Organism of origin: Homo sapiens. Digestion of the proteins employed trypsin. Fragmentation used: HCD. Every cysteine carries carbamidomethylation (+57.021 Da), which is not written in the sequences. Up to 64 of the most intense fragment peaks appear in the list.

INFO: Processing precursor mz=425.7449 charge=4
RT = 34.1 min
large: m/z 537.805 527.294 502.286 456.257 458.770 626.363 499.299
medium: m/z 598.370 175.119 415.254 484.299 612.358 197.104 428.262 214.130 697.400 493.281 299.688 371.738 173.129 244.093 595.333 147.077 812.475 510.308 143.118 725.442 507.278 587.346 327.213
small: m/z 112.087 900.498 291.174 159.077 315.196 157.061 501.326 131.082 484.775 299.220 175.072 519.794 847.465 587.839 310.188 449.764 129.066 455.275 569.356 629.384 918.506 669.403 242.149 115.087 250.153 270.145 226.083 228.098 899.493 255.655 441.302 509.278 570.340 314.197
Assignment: GRIEAVASSSLQGLRR
Posterior probability: 0.99
Mods: none; Molecular formula: C70H126N26O23; Monoisotopic mass: 1698.9489 Da; Mass error: +0.9 ppm; Explained intensity: 86%; Organism: Homo sapiens; Residues whose order the peaks leave open: G1-R2, G13-R15
Labelled peaks: y1 = 175.119, y4 = 501.326, y5 = 629.384, y5 2+ = 315.196, y6 2+ = 371.738, y7 2+ = 415.254, y8 2+ = 458.770, y9 2+ = 502.286, y10 2+ = 537.805, b2 = 214.130, b3 = 327.213, b4 = 456.257, b5 = 527.294, b6 = 626.363, b7 = 697.400, y2-NH3 = 314.197, y4-NH3 = 484.299, y5-NH3 = 612.358, y6-NH3 = 725.442, y7-NH3 = 812.475, y8-H2O 2+ = 449.764, y9-H2O 2+ = 493.281, b2-NH3 = 197.104, b3-NH3 = 310.188, a3 = 299.220, a4 = 428.262, a5 = 499.299, a6 = 598.370, a7 = 669.403, internal-AS-CO = 131.082, internal-SS-CO = 147.077, internal-SS-H2O = 157.061, internal-AS = 159.077, internal-SS = 175.072, internal-LQ = 242.149, internal-QGLR = 455.275, imm R-NH3 = 112.087